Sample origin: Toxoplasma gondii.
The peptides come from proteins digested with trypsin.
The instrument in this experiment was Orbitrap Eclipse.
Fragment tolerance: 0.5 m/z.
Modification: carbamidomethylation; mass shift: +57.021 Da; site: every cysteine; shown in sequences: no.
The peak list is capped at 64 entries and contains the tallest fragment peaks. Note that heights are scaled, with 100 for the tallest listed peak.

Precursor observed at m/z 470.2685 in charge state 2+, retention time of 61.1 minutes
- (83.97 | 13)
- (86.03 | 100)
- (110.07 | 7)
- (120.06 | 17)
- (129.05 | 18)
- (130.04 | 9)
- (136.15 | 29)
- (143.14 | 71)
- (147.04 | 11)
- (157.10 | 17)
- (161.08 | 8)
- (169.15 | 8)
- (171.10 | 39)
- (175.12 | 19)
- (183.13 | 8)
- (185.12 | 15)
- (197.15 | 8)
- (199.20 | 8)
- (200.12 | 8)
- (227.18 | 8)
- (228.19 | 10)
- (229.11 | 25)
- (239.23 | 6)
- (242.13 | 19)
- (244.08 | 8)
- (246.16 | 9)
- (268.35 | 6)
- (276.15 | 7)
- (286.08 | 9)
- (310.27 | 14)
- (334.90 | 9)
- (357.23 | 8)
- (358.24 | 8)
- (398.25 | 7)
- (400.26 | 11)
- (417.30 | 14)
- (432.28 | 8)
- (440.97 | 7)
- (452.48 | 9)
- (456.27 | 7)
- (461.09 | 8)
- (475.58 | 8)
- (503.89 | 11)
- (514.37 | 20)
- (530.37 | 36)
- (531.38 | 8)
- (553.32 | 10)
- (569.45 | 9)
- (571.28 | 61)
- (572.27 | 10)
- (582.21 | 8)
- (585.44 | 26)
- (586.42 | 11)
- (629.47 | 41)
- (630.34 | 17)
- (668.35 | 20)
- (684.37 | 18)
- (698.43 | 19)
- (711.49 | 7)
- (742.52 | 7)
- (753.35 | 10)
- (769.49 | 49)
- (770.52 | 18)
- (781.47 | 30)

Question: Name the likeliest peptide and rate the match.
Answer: GLALAGFYK
Estimated confidence: high
Lower-ranked matches: none in contention

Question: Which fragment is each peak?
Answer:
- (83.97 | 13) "?"
- (86.03 | 100) "immonium L/I"
- (110.07 | 7) "?"
- (120.06 | 17) "immonium F"
- (129.05 | 18) "?"
- (130.04 | 9) "?"
- (136.15 | 29) "immonium Y"
- (143.14 | 71) "a2"
- (147.04 | 11) "y1"
- (157.10 | 17) "?"
- (161.08 | 8) "?"
- (169.15 | 8) "?"
- (171.10 | 39) "b2"
- (175.12 | 19) "?"
- (183.13 | 8) "?"
- (185.12 | 15) "?"
- (197.15 | 8) "?"
- (199.20 | 8) "?"
- (200.12 | 8) "?"
- (227.18 | 8) "?"
- (228.19 | 10) "?"
- (229.11 | 25) "?"
- (239.23 | 6) "?"
- (242.13 | 19) "b3"
- (244.08 | 8) "?"
- (246.16 | 9) "?"
- (268.35 | 6) "?"
- (276.15 | 7) "?"
- (286.08 | 9) "?"
- (310.27 | 14) "y2"
- (334.90 | 9) "?"
- (357.23 | 8) "?"
- (358.24 | 8) "?"
- (398.25 | 7) "a5"
- (400.26 | 11) "?"
- (417.30 | 14) "?"
- (432.28 | 8) "?"
- (440.97 | 7) "?"
- (452.48 | 9) "?"
- (456.27 | 7) "?"
- (461.09 | 8) "?"
- (475.58 | 8) "?"
- (503.89 | 11) "?"
- (514.37 | 20) "y4"
- (530.37 | 36) "?"
- (531.38 | 8) "?"
- (553.32 | 10) "?"
- (569.45 | 9) "?"
- (571.28 | 61) "?"
- (572.27 | 10) "?"
- (582.21 | 8) "?"
- (585.44 | 26) "y5"
- (586.42 | 11) "y5 isotope"
- (629.47 | 41) "?"
- (630.34 | 17) "?"
- (668.35 | 20) "?"
- (684.37 | 18) "?"
- (698.43 | 19) "y6"
- (711.49 | 7) "?"
- (742.52 | 7) "?"
- (753.35 | 10) "?"
- (769.49 | 49) "y7"
- (770.52 | 18) "y7 isotope"
- (781.47 | 30) "?"

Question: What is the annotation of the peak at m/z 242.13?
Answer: m/z 242.13, ion b3, the first 3 residues (GLA), charge 1+.

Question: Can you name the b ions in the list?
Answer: b2 and b3.

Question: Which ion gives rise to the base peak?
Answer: That peak, m/z 86.03, is immonium L/I: the immonium ion of leucine or isoleucine.